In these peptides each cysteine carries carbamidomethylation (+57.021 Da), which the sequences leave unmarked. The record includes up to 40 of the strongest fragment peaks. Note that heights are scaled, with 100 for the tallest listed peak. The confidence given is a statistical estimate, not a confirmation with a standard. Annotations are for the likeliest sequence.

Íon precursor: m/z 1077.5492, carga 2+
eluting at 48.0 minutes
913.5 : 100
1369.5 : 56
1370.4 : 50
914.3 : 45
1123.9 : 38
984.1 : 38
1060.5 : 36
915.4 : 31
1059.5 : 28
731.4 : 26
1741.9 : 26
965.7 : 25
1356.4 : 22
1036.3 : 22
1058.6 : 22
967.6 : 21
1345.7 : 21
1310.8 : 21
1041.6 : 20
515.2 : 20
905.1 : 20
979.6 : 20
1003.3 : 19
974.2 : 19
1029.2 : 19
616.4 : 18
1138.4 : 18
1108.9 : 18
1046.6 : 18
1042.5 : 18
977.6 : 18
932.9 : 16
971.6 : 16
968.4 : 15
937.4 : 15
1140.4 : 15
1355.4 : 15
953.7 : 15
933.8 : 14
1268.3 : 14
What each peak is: 731.4 y6, 1310.8 b13, 515.2 y4, 616.4 y5
ID: APDIILLDEATSALDTPNER [good, 90%]
Theoretical neutral mass: 2153.0852 Da | Precursor error: -0.6 ppm | Intensity explained: 8% | Cleavages seen: 4 of 19

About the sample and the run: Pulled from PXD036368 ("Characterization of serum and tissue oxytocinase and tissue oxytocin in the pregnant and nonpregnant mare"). Species: Equus caballus. Proteins were cut into peptides with trypsin. Mass spectrometer: Orbitrap Fusion. Fragment tolerance: 0.5 m/z.